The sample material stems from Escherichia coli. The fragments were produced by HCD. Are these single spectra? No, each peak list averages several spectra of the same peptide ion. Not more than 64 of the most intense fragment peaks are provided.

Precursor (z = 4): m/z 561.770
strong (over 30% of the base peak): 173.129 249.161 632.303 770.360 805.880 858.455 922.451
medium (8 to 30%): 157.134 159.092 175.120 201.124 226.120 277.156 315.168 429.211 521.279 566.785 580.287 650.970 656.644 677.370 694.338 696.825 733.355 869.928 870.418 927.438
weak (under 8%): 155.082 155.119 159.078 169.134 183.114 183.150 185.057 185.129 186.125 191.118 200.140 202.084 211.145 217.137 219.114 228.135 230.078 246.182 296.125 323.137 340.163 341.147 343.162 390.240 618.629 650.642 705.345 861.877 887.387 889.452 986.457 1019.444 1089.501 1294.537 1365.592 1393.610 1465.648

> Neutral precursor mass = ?
2243.051 Da; that is (m/z − 1.00728) times 4.

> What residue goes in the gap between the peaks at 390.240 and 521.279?
With a residue mass of 131.040, methionine (M) matches the gap of 131.039.

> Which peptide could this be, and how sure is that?
YINDKAFEMGWRPDMSGVK
Reliability: 99%

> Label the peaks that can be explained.
159.092 = immonium W, 191.118 = int(AF-CO), 200.140 = int(KA), 202.084 = int(ND-CO), 219.114 = int(AF), 228.135 = int(IN), 230.078 = int(ND), 246.182 = y2, 249.161 = a2, 277.156 = b2, 315.168 = int(DKA), 343.162 = int(IND), 390.240 = y4, 429.211 = int(NDKA), 521.279 = y5, 566.785 = y10++, 580.287 = y15+++, 618.629 = y16+++, 632.303 = y11++, 656.644 = y17+++, 694.338 = y18+++, 696.825 = y12++, 733.355 = y7, 770.360 = y13++, 805.880 = y14++, 869.928 = y15++, 870.418 = y15++ 13C, 889.452 = y8, 927.438 = y16++

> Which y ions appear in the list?
y2, y4, y5, y7, y8, y10, y11, y12, y13, y14, y15, y16, y17 and y18.

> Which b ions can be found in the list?
b2.

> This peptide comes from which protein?
Glutamate synthase [NADPH] small chain (gltD, P09832), residues 125 to 143.